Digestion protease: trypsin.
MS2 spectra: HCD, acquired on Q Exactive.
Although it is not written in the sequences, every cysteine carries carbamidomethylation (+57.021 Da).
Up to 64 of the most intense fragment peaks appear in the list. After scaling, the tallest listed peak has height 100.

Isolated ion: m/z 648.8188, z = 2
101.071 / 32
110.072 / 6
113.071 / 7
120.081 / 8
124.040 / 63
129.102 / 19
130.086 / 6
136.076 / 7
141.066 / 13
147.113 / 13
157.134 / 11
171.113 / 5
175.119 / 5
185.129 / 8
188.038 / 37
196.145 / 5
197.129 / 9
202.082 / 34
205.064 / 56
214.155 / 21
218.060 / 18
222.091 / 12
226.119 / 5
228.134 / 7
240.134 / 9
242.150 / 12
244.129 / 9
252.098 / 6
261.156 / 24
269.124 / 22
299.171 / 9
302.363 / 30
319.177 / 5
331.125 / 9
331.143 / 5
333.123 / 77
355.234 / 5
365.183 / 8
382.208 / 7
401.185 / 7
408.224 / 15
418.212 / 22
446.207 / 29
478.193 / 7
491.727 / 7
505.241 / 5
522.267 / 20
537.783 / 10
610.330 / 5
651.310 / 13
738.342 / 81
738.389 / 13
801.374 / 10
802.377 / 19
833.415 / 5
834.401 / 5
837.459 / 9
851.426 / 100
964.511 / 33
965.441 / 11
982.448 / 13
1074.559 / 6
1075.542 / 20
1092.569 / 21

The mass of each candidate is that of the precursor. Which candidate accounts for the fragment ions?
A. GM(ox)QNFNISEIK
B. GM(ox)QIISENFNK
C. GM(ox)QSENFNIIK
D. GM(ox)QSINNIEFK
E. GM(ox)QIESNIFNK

Candidate B. Matched b and y ions stand at 5 for A, 12 for B, 5 for C, 5 for D and 9 for E.

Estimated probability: 99%
Identified fragments: 101.071: immonium Q, 120.081: immonium F, 129.102: y1-H2O, 130.086: y1-NH3, 141.066: b2-CH4SO, 147.113: y1, 205.064: b2, 214.155: internal QI-CO, 242.150: internal QI, 244.129: y2-NH3, 261.156: y2, 269.124: b3-CH4SO, 331.125: internal SEN, 333.123: b3, 355.234: internal QII, 382.208: b4-CH4SO, 408.224: y3, 418.212: a4, 446.207: b4, 478.193: internal SENF, 505.241: y4-NH3, 522.267: y4, 537.783: y9-H2O++, 651.310: y5, 738.342: y6, 833.415: y7-H2O, 834.401: y7-NH3, 851.426: y7, 964.511: y8, 1074.559: y9-H2O, 1075.542: y9-NH3, 1092.569: y9